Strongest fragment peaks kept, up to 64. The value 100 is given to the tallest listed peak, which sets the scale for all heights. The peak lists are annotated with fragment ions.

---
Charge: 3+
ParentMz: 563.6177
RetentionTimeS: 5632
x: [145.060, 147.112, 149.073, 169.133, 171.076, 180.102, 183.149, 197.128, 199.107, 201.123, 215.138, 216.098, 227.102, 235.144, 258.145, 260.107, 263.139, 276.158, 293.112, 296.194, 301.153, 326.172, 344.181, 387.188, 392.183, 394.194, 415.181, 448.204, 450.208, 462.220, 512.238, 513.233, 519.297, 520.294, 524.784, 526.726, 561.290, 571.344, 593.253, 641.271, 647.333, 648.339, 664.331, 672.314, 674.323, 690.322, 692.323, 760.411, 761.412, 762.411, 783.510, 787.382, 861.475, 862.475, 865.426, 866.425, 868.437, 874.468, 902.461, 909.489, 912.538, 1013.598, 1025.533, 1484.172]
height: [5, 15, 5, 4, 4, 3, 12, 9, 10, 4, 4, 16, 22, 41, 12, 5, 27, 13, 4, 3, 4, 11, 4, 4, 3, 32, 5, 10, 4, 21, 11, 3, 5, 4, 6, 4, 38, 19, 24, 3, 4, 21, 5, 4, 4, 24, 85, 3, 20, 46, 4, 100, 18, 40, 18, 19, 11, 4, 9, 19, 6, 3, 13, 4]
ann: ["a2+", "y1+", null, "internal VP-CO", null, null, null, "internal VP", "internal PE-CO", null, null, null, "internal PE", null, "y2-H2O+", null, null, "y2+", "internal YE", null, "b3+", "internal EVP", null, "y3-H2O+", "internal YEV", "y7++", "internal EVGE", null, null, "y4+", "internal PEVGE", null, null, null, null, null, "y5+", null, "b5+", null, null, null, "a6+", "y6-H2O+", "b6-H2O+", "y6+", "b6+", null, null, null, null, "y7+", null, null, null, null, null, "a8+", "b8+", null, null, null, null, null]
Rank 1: DGKYEVPLPEVGEEK (prob. 0.99)
Matched intensity: 53%; Backbone bonds with an ion: 9 of 14; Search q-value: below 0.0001; Measured neutral mass: 1687.831 Da; Stretches of unproven order: D1-K3, Y4-E5, P7-L8, G12-E13

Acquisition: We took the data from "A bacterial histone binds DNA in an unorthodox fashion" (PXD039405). Recorded for this sample: organism: Bdellovibrio bacteriovorus; material: cells; extract: whole cell extract; method: Q Exactive, HCD, 120 min gradient. The enzyme used for digestion was trypsin. Fragmentation type: HCD.